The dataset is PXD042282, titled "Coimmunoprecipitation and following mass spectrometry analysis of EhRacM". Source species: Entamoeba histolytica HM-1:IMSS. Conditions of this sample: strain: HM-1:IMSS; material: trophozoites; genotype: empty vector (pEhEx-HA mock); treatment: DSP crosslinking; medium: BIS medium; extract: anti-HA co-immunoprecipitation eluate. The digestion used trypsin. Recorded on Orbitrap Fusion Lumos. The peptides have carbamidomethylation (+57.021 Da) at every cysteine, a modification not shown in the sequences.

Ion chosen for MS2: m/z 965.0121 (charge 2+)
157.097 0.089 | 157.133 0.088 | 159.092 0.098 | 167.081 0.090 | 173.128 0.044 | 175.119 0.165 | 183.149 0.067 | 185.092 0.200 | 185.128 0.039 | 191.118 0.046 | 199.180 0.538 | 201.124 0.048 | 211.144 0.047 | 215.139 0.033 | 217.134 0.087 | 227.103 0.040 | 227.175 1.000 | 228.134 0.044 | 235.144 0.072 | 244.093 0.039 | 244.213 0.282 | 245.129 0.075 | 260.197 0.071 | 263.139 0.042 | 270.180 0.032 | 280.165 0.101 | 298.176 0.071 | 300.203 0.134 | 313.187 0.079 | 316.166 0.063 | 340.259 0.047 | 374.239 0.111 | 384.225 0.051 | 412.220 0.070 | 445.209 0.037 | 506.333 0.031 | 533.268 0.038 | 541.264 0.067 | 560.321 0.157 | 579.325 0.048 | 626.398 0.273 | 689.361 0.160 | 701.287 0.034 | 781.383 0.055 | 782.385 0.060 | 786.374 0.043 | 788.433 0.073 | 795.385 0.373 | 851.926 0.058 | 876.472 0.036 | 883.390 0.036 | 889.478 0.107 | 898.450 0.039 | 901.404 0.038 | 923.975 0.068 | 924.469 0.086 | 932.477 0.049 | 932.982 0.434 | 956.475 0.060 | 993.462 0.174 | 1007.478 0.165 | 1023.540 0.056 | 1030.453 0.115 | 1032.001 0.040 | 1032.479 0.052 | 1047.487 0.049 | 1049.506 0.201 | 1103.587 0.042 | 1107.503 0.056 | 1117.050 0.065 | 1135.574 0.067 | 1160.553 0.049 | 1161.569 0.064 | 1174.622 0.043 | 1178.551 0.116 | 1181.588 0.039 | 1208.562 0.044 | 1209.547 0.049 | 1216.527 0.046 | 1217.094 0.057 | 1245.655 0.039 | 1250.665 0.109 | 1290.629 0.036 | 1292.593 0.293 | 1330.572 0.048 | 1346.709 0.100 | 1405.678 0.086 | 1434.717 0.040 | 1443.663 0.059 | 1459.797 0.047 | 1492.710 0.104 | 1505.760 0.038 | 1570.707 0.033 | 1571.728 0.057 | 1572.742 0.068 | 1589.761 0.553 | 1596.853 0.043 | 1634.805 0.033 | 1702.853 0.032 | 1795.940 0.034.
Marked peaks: 260.197 is y2, 374.239 is y3, 560.321 is y4, 689.361 is y5, 788.433 is y6, 889.478 is y7, 1049.506 is y8, 1178.551 is y9, 1292.593 is y10, 1405.678 is y11, 1492.710 is y12, 1589.761 is y13, 795.385 is y13 2+, 1702.853 is y14, 851.926 is y14 2+, 227.175 is b2, 340.259 is b3, 1032.479 is y8-NH3, 1572.742 is y13-NH3, 786.374 is y13-H2O 2+, 506.333 is b5-H2O, 199.180 is a2, 157.097 is PS-CO internal, 167.081 is PS-H2O internal, 173.128 is SI-CO internal, 183.149 is IP-CO internal, 185.092 is PS internal, 201.124 is SI internal, 211.144 is IP internal, 228.134 is IN internal, 244.093 is NE internal, 280.165 is IPS-H2O internal, 298.176 is IPS internal, 412.220 is PSIN internal, 541.264 is PSINE internal, 159.092 is imm W
Proposed peptide: ILIPSINECTVEWNIK [very strong]
Modifications: only the fixed ones | Calculated monoisotopic mass: 1928.0077 Da | Precursor mass error: +1.0 ppm | Intensity explained: 53% | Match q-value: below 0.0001 | Order not fixed by the main ion series: I15-K16
Probable second peptide in the scan: AFPFAEGLAEDIEAGEIKPDTDFKER (3+), giving 175.119 is y1, 316.166 is b3, 579.325 is y4, 1007.478 is y8, 1135.574 is y9, 1434.717 is y12, 1505.760 is y13, 1634.805 is y14